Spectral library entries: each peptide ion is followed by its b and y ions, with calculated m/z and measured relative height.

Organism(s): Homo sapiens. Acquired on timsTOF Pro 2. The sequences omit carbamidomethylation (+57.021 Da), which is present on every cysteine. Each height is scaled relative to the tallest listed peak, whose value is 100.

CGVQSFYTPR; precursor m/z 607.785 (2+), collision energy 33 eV
218.059 96 b2+
272.172 33 y2+
317.128 67 b3+
373.219 67 y3+
445.186 83 b4+
536.283 94 y4+
683.351 56 y5+
770.383 100 y6+
898.442 67 y7+
997.510 17 y8+
1054.532 69 y9+

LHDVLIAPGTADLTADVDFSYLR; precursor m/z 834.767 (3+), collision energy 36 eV
465.246 54 b4+
538.298 72 y4+
578.330 100 b5+
602.322 31 b12++
691.414 31 b6+
709.388 14 b14++
762.451 68 b7+
800.394 69 y6+
870.926 15 y16++
899.462 38 y7+
1014.489 32 y8+
1085.526 31 y9+
1186.574 14 y10+
1203.637 35 b12+
1299.658 19 y11+
1316.721 17 b13+

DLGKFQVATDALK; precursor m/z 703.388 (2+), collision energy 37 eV
331.234 65 y3+
414.235 46 b4+
446.261 48 y4+
547.309 58 y5+
561.303 63 b5+
618.346 14 y6+
717.414 27 y7+
788.430 14 b7+
845.473 100 y8+
859.467 72 b8+
992.541 48 y9+
1075.542 49 b10+
1120.636 28 y10+

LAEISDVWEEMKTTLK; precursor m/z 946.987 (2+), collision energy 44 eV
260.197 11 y2+
314.171 100 b3+
427.255 54 b4+
462.292 54 y4+
514.287 34 b5+
590.387 49 y5+
629.314 18 b6+
721.428 36 y6+
728.383 22 b7+
850.470 29 y7+
979.513 38 y8+
1165.592 43 y9+
1172.547 18 b10+
1264.661 19 y10+
1379.688 54 y11+
1466.720 23 y12+
1579.804 38 y13+

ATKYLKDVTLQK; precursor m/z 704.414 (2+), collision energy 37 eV
275.171 37 y2+
301.187 88 b3+
388.255 100 y3+
464.250 100 b4+
489.303 71 y4+
577.334 13 b5+
588.372 76 y5+
703.398 14 y6+
705.429 64 b6+
831.493 46 y7+
919.525 44 b8+
944.578 31 y8+
1107.641 36 y9+
1133.656 54 b10+
1261.715 73 b11+

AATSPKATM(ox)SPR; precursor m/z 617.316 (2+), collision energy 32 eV
272.172 21 y2+
331.161 75 b4+
506.239 100 y4+
607.287 59 y5+
806.419 82 y7+
875.429 62 b9+
903.472 89 y8+

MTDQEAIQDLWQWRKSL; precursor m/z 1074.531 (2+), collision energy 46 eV
347.229 100 y3+
503.330 39 y4+
676.261 17 b6+
689.409 37 y5+
817.468 68 y6+
917.403 19 b8+
1032.430 95 b9+
1145.514 95 b10+
1231.658 37 y9+
1359.717 19 y10+
1543.838 37 y12+